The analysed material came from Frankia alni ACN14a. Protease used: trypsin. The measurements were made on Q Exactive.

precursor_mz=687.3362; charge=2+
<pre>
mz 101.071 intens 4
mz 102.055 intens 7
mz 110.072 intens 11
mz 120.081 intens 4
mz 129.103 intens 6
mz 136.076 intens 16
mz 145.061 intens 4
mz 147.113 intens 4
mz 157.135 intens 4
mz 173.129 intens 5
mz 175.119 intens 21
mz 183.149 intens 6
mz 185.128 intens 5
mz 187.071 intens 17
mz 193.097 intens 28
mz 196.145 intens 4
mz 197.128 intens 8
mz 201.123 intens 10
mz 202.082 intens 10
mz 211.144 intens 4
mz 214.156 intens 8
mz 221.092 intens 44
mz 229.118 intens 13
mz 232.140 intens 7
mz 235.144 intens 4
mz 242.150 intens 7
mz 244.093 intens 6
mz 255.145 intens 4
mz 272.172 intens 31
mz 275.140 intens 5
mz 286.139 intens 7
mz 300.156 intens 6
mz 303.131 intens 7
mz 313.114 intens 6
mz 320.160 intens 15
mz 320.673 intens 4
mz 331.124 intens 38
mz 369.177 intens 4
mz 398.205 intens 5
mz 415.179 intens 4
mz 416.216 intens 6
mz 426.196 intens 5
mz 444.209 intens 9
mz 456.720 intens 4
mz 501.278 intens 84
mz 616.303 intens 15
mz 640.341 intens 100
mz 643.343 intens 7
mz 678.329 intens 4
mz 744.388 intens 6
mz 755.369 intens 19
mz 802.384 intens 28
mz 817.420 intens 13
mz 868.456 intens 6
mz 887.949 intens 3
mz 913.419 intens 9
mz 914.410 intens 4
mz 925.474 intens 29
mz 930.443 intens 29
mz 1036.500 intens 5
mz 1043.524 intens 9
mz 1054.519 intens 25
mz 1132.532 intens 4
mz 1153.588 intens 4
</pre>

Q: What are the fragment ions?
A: 175.119 = y_1 +R, 272.172 = y_2 +P, 640.341 = y_6, 320.673 = y_6^2, 755.369 = y_7 +D, 868.456 = y_8 +L, 925.474 = y_9 +G, 1054.519 = y_10 +E, 1153.588 = y_11 +V, 221.092 = b_2 +GY, 320.160 = b_3 +V, 255.145 = y_2-17, 1036.500 = y_10-18, 193.097 = a_2, 678.329 = precursor-18^2, 187.071 = int(EG), 201.123 = int(VE-28), 229.118 = int(VE), 286.139 = int(VEG), 300.156 = int(EGL), 369.177 = int(PAAE), 102.055 = immonium E, 136.076 = immonium Y

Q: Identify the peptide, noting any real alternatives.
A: GYVEGLDPAAEPR
Certainty: 99%
Not ruled out: none

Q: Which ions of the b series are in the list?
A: b2 and b3.

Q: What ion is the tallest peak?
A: At m/z 640.341 the ion is y_6, which denotes the last 6 residues (PAAEPR), charge 1+.

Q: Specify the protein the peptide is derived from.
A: PD-(D/E)XK endonuclease-like domain-containing protein (FRAAL6067, Q0RCY3), residues 100 to 112.

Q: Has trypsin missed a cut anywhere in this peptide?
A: No missed sites.